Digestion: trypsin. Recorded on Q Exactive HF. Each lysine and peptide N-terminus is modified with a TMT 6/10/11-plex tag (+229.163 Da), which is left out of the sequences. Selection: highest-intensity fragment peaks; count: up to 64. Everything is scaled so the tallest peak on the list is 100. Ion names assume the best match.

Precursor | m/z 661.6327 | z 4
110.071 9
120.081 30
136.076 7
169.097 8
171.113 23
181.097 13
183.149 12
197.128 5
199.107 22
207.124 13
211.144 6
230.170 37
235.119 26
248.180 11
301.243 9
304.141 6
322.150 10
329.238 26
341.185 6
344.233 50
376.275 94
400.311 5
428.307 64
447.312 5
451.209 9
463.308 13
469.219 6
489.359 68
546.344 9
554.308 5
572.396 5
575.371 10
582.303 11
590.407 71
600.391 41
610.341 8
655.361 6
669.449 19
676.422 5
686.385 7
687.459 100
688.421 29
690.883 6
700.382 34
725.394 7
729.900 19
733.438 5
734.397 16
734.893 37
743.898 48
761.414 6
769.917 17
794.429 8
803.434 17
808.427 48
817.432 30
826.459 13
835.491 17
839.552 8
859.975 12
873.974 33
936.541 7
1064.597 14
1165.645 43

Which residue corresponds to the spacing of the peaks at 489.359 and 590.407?
The step is 101.048; threonine (T) has residue mass 101.048 and matches it.

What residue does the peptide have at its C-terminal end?
Residue: lysine (K).

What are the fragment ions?
376.275 is y1, 489.359 is y2, 590.407 is y3, 687.459 is y4, 344.233 is y4++, 329.238 is b1, 428.307 is b2, 688.421 is b4, 835.491 is b5, 936.541 is b6, 1064.597 is b7, 1165.645 is b8, 700.382 is b10++, 743.898 is b11++, 817.432 is b12++, 873.974 is b13++, 572.396 is y3-H2O, 669.449 is y4-H2O, 734.893 is b11-H2O++, 808.427 is b12-H2O++, 301.243 is a1, 400.311 is a2, 171.113 is int TP-CO, 181.097 is int TP-H2O, 183.149 is int LP-CO, 197.128 is int VP, 199.107 is int TP, 207.124 is int PH-CO, 211.144 is int LP, 235.119 is int PH, 304.141 is int PHS-H2O, 322.150 is int PHS, 469.219 is int PHSF, 582.303 is int PHSFL, 110.071 is Imm-H, 120.081 is Imm-F, 136.076 is Imm-Y, 230.170 is cleaved tag

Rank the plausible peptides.
1) VVPYFTQTPHSFLPLPTIK (0.99)

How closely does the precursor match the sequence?
The calculated m/z is 661.6383, so the error is -8.5 ppm.

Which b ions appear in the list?
b1, b2, b4, b5, b6, b7, b8, b10, b11, b12 and b13.

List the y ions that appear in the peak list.
y1, y2, y3 and y4.

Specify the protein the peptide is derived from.
Basement membrane-specific heparan sulfate proteoglycan core protein (HSPG2, F7DMY7), residues 3696 to 3714.